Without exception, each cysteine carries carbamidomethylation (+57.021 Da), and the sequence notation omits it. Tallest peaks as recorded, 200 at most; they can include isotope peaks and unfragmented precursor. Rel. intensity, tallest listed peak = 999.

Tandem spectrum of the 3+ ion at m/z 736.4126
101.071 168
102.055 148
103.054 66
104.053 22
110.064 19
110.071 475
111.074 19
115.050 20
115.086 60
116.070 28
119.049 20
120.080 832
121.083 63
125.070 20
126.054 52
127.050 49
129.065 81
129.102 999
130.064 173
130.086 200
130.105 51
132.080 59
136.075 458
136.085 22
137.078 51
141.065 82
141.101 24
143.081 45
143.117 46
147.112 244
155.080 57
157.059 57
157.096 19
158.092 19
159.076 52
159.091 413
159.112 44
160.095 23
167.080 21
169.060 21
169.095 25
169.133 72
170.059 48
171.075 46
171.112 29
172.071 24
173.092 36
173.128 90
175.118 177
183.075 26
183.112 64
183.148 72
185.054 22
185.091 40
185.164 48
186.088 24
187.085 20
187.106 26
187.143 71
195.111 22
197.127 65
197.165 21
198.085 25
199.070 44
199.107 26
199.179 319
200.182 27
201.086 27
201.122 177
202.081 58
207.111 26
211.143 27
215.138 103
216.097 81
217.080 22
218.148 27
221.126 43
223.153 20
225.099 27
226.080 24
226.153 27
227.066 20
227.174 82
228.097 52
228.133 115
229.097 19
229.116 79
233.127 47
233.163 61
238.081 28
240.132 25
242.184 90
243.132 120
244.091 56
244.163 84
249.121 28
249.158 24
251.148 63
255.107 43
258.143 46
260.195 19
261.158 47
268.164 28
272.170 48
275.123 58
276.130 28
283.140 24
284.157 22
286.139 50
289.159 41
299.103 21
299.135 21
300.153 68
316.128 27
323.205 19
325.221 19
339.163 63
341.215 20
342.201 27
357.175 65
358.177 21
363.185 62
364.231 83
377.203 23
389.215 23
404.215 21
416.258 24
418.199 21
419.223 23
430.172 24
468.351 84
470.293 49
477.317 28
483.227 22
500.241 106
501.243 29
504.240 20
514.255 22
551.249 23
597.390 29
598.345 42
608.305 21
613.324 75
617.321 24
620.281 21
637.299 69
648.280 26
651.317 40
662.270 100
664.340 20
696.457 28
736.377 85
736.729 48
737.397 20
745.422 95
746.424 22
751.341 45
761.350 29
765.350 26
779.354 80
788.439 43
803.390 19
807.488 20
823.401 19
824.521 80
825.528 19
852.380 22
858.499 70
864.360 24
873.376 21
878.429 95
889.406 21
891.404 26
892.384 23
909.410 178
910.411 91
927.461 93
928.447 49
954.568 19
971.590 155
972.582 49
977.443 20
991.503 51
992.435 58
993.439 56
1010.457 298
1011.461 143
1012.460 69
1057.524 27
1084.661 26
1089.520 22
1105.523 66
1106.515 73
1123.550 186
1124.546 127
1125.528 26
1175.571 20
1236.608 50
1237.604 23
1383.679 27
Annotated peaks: 147.112: y1 +K, 363.185: y3 +SE, 500.241: y4 +H, 637.299: y5 +H, 751.341: y6 +N, 852.380: y7 +T, 909.410: y8 +G, 1010.457: y9 +T, 1123.550: y10 +I, 1236.608: y11 +I, 1383.679: y12 +F, 227.174: b2 +LL, 468.351: b4 +KL, 597.390: b5 +E, 696.457: b6 +V, 824.521: b7 +Q, 971.590: b8 +F, 1084.661: b9 +I, 129.102: y1-H2O, 130.086: y1-NH3, 258.143: y2-H2O, 130.064: y2-NH3(2+), 173.092: y3-H2O(2+), 620.281: y5-NH3, 891.404: y8-H2O, 892.384: y8-NH3, 992.435: y9-H2O, 1105.523: y10-H2O, 1106.515: y10-NH3, 169.133: b3-H2O(2+), 807.488: b7-NH3, 954.568: b8-NH3, 199.179: a2, 339.163: EVQ-H2O internal, 342.201: LEV internal, 357.175: EVQ internal, 389.215: QFI internal, 470.293: KLEV internal, 504.240: EVQF internal, 101.071: imm. Q, 102.055: imm. E, 110.071: imm. H, 120.080: imm. F, 111.074: imm. H 13C, 121.083: imm. F 13C, 130.105: y1-H2O 13C, 200.182: a2 13C, 358.177: EVQ internal 13C, 501.243: y4 13C, 825.528: b7 13C, 910.411: y8 13C, 993.439: y9-H2O 13C, 1011.461: y9 13C, 1012.460: y9 13C2, 1124.546: y10 13C, 1237.604: y11 13C
Match: LLKLEVQFIITGTNHHSEK - 99%
PTMs: none; Mass error: +2.2 ppm; Explained intensity: 48%; Cleavages seen: 15 of 18; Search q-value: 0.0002; Protein's organism: Homo sapiens

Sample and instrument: Species of origin: Homo sapiens. Pull-down proteins separated by gel; bands excised and in-gel digested; nanoLC (Easy nLC 1000) coupled to Q Exactive, data-dependent acquisition, MS1 resolution 70,000, m/z 300–1600. The digestion used trypsin. Spectra were acquired by HCD fragmentation; the instrument was Q Exactive.